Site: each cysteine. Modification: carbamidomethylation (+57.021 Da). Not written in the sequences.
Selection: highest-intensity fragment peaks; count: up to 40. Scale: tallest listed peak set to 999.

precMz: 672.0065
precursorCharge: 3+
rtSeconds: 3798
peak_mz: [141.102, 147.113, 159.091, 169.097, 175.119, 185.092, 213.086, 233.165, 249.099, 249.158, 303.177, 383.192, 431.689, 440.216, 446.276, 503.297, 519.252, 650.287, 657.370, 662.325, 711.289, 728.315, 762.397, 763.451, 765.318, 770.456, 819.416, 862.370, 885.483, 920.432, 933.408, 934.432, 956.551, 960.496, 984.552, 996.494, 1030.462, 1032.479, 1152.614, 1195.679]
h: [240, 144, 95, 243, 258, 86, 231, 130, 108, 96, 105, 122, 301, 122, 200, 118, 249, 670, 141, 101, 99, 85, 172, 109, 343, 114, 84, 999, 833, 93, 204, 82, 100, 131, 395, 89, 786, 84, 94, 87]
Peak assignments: 175.119: y1 | 519.252: y5 | 650.287: y6 | 765.318: y7 | 862.370: y8 | 431.689: y8(2+) | 933.408: y9 | 1030.462: y10 | 446.276: b4 | 503.297: b5 | 657.370: b7 | 770.456: b8 | 885.483: b9 | 984.552: b10 | 169.097: b2-NH3 | 956.551: a10 | 185.092: internal PD-CO | 213.086: internal PD | 383.192: internal PGID
Sequence: KGFIGPGIDVPAPDMGTGER
Match probability: 99%
Other possibilities: n/a
Chemical formula: C88H140N24O28S; Theoretical neutral mass: 2012.9990 Da; Precursor mass error: -0.6 ppm; Share of listed intensity explained: 73%; Backbone bonds with an ion: 12 of 19; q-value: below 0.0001; Measured neutral mass: 2012.998 Da; Residues the ladder does not order: K1-I4, P6-G7, G16-E19

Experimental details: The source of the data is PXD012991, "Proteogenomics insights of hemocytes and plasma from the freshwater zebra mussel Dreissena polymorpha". The sample originates from Dreissena polymorpha. Digested with trypsin. Tandem mass spectra were obtained on Q Exactive.